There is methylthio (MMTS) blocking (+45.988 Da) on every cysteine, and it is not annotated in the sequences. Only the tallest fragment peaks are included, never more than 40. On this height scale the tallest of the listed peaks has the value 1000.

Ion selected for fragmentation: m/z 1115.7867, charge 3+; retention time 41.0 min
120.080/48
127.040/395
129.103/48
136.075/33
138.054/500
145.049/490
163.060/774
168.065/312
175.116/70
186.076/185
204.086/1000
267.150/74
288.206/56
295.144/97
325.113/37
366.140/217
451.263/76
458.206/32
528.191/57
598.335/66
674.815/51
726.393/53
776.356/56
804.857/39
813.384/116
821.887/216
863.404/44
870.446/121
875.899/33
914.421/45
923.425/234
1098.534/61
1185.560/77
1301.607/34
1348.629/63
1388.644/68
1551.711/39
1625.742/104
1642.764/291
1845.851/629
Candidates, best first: {"FFYSNN(+1702.58)GSQFYIR": "fairly high, 90%"}
Modifications: an N-glycan of composition HexNAc2Hex8 on N6
Monoisotopic mass: 3344.3389 Da
Mass error: -0.2 ppm
Cleavages seen: 9 of 12
Source protein: 1,3-beta-glucanosyltransferase GAS1 (GAS1, P22146)
Protein positions: 35-47
Protein's organism: Saccharomyces cerevisiae
Identified fragments: 120.080 immonium F, 136.075 immonium Y, 138.054 ox HexNAc fragment, 168.065 ox HexNAc-2H2O, 175.116 y1+, 186.076 ox HexNAc-H2O, 204.086 ox HexNAc, 267.150 a2+, 288.206 y2+, 295.144 b2+, 366.140 ox HexHexNAc, 451.263 y3+, 458.206 b3+, 528.191 ox Hex2HexNAc, 598.335 y4+, 674.815 y11++, 726.393 y5+, 821.887 Y0++, 870.446 y7+, 923.425 Y1++, 1098.534 y9+, 1185.560 y10+, 1348.629 y11+, 1642.764 Y0+, 1845.851 Y1+

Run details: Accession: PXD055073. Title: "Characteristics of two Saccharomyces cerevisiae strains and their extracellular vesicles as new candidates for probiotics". Organism: Saccharomyces cerevisiae. Recorded for this sample: material: extracellular vesicles. Digestion enzyme: trypsin. Mass spectrometer: Q Exactive.